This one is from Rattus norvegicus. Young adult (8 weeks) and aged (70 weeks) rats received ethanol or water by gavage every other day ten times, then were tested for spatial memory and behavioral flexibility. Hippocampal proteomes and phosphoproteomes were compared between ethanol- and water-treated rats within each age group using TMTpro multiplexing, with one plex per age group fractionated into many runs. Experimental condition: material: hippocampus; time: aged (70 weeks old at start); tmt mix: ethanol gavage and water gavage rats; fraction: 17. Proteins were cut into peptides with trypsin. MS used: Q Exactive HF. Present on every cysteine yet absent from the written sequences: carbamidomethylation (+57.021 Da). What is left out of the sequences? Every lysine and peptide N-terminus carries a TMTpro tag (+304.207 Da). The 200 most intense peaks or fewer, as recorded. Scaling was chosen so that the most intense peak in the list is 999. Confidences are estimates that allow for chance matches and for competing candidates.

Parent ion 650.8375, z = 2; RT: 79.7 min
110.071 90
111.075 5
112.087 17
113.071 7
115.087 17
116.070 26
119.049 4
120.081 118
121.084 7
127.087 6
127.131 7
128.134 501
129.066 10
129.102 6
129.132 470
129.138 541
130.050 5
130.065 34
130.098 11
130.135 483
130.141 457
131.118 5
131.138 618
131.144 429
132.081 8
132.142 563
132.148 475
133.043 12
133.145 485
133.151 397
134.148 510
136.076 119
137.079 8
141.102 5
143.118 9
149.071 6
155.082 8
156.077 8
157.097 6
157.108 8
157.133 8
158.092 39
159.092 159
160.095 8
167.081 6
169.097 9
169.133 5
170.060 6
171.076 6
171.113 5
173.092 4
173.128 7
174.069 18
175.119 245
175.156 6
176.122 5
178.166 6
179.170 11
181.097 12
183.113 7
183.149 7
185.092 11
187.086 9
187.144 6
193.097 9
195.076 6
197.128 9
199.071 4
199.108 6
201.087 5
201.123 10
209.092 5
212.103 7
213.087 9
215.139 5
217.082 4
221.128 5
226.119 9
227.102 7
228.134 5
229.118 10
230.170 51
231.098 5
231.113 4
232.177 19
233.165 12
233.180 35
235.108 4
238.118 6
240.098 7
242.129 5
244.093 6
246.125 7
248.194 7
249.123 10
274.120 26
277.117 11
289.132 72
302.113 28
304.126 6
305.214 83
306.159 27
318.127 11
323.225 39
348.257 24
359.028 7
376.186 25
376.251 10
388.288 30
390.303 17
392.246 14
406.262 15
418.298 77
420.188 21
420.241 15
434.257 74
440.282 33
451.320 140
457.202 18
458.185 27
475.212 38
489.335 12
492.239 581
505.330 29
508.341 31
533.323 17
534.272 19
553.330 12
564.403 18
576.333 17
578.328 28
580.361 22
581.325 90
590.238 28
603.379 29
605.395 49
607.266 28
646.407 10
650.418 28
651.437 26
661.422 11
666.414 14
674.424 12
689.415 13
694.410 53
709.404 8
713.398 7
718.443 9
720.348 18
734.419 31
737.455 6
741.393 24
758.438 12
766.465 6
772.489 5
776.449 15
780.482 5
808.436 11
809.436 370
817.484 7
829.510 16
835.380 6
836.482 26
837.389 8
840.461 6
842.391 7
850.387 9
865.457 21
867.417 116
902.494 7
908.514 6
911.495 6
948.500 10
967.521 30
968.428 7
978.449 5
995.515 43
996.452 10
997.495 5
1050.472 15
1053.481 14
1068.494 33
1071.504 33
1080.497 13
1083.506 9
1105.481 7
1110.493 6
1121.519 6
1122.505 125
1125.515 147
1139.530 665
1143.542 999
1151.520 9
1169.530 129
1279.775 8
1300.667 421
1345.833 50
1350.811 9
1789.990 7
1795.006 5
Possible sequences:
* EFIDWMR [almost certain]
Elemental formula: C54[13C]7H90N12[15N]2O15S
Theoretical neutral mass: 1299.6606 Da
Intensity explained: 67%
Backbone bonds with an ion: 6 of 6
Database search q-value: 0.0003
From protein: Utrophin (Utrn, G3V7L1)
Observed mass: 1299.660 Da
Order not fixed by the main ion series: none
Assignments: 131.14 reporter, 492.24 y3, 132.14 reporter, 129.14 reporter, 134.15 reporter, 128.13 reporter, 133.15 reporter, 130.14 reporter, 132.15 reporter, 129.13 reporter, 130.14 reporter, 131.14 reporter, 1300.67 parent, 133.15 reporter, 809.44 b4, 175.12 y1, 159.09 immonium W, 120.08 immonium F, 867.42 y6, 581.33 b2, 305.21 whole tag, 434.26 b1, 289.13 y2-NH3, 694.41 b3, 995.52 b5, 158.09 y1-NH3, 475.21 y3-NH3, 967.52 a5, 590.24 y4-NH3, 607.27 y4, 306.16 y2, 376.19 internal FID, 720.35 y5, 112.09 immonium R-NH3, 406.26 a1, 666.41 a3, 553.33 a2, 850.39 y6-NH3, 160.10 immonium W isotope, 157.11 y1-H2O, 121.08 immonium F isotope, 127.13 reporter, 176.12 y1 isotope